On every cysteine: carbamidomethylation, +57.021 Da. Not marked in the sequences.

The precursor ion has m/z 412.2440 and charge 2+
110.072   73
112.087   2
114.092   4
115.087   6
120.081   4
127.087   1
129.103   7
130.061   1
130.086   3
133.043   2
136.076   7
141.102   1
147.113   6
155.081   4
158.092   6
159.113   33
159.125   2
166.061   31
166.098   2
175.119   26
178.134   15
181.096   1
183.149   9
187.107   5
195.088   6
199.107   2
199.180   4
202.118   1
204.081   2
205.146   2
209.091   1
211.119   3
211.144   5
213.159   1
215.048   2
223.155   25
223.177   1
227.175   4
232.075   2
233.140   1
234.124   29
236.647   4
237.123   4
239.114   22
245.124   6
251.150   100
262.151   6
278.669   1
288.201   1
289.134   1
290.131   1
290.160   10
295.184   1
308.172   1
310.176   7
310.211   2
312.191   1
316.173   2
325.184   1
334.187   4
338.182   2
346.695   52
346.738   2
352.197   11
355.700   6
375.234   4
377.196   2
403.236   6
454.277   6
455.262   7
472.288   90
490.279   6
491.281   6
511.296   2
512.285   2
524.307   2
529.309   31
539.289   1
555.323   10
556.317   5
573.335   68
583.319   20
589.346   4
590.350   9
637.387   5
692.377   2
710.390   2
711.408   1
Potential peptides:
1. LHTPISR (firm, 99%)
Modifications: none
Molecular formula: C36H62N12O10
Matched intensity: 64%
Cleavages seen: 6 of 6
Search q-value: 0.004
Source protein: Isocitrate dehydrogenase [NAD] subunit 1, mitochondrial (tca-6, Q7SFV4)
Residues: 117-123
Organism: Neurospora crassa
Ions assigned: b2 (251.150), y4 (472.288), immonium H (110.072), y5 (573.335), y6-H2O^2+ (346.695), y1 (175.119), a2 (223.155), internal HT (239.114), b3 (352.197), y5-H2O (555.323), internal PI-CO (183.149), y4-NH3 (455.262), y6^2+ (355.700), precursor-H2O^2+ (403.236), y2 (262.151), y4-H2O (454.277), y2-NH3 (245.124), y1-NH3 (158.092), internal PI (211.144), y3 (375.234), y4^2+ (236.647), b3-H2O (334.187), internal HT-CO (211.119), internal TP (199.107), immonium R-NH3 (112.087), y6-H2O (692.377), y6 (710.390), internal TPI (312.191), internal TP-H2O (181.096), b2-H2O (233.140), b6^2+ (325.184)

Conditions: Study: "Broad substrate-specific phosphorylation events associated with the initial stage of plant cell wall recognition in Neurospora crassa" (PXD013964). This one is from Neurospora crassa. Recorded for this sample: strain: FGSC 2489; genotype: wild type; medium: Vogel's salts, pre-grown on 2% sucrose; treatment: glucomannodextrins; dose: 2 mM; time: 2 minute. Proteins were subjected to digestion with trypsin. Analysis was carried out on Q Exactive.